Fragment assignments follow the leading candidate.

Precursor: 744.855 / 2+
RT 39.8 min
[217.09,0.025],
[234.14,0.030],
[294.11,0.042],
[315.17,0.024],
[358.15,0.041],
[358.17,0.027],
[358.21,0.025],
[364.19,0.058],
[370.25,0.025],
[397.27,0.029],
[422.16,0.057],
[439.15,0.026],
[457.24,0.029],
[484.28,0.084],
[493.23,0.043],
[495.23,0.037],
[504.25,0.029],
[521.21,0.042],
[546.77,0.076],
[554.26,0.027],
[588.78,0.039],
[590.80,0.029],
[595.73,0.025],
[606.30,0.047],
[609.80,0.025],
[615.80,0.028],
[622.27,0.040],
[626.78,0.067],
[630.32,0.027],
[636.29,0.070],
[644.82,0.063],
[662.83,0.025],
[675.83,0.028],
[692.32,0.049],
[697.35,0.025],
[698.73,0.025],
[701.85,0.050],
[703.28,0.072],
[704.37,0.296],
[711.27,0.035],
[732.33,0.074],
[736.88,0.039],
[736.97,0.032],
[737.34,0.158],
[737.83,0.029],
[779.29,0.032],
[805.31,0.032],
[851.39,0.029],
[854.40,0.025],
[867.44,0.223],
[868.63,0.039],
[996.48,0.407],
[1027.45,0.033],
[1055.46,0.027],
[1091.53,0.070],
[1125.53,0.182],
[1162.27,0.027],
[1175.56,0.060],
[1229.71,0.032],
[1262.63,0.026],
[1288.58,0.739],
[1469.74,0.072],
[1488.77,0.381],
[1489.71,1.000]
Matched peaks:
y2 +SK	234.14
y4 +HI	484.28
y6 +GY	704.37
y7 +Y	867.44
y8 +E	996.48
y9 +E	1125.53
y10 +Y	1288.58
b3 +SIY	364.19
b4 +E	493.23
b5 +E	622.27
y5-NH3	630.32
y9-H2O^2	554.26
y10-NH3^2	636.29
int GYH	358.15
int YEE	422.16
int YGYH	521.21
Candidate sequences:
* SIYEEYGYHISK (prob. 0.99)
PTMs: none
Molecular formula: C69H97N15O22
Theoretical neutral mass: 1487.6933 Da
Intensity explained: 42%
Backbone bonds with an ion: 7 of 11
Measured neutral mass: 1487.695 Da
Order not fixed by the main ion series: S1-I2, G7-Y8, H9-I10, S11-K12

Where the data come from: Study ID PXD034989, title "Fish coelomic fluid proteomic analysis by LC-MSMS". Protein cleavage by trypsin. MS instrument: timsTOF Pro.